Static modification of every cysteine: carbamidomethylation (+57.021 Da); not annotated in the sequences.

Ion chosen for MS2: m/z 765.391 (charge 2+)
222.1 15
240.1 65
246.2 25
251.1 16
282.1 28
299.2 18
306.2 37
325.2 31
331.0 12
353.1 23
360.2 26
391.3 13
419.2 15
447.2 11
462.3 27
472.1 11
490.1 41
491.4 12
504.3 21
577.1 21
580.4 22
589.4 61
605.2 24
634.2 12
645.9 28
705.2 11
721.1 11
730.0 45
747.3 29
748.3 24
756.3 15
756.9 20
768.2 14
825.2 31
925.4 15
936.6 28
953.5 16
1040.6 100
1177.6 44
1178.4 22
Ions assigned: y2 +VK = 246.2, y3 +N = 360.2, y4 +S = 447.2, y5 +G = 504.3, y6 +T = 605.2, y7 +Y = 768.2, y8 +G = 825.2, y9 +Q = 953.5, y10 +S = 1040.6, y11 +H = 1177.6, y11++ = 589.4, y12++ +L = 645.9, y14++ +PA = 730.0, b3 +APA = 240.1, b4 +L = 353.1, b5 +H = 490.1, b7 +SQ = 705.2, b9 +GY = 925.4, y11-H2O++ = 580.4, b3-H2O = 222.1, a4 = 325.2, a5 = 462.3, parent-H2O++ = 756.3, y11 M+1 = 1178.4
Peptide: APALHSQGYTGSNVK (prob. 99%)
Mods: none | Calculated monoisotopic mass: 1528.7634 Da | Share of listed intensity explained: 70% | Protein match: Subtilisin E (aprE, P04189) | Protein positions: 119-133 | Residues whose order the peaks leave open: P2-A3, V14-K15

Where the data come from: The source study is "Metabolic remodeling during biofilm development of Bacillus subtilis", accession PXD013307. Species of origin: Bacillus subtilis subsp. subtilis NCIB 3610 = ATCC 6051 = DSM 10. Sample conditions: strain: NCIB 3610; material: pellicle biofilm cells; time: 28 h. Proteins were cut into peptides with trypsin. Fragmentation type: HCD. Low-resolution MS/MS; allow 0.5 m/z on fragment masses.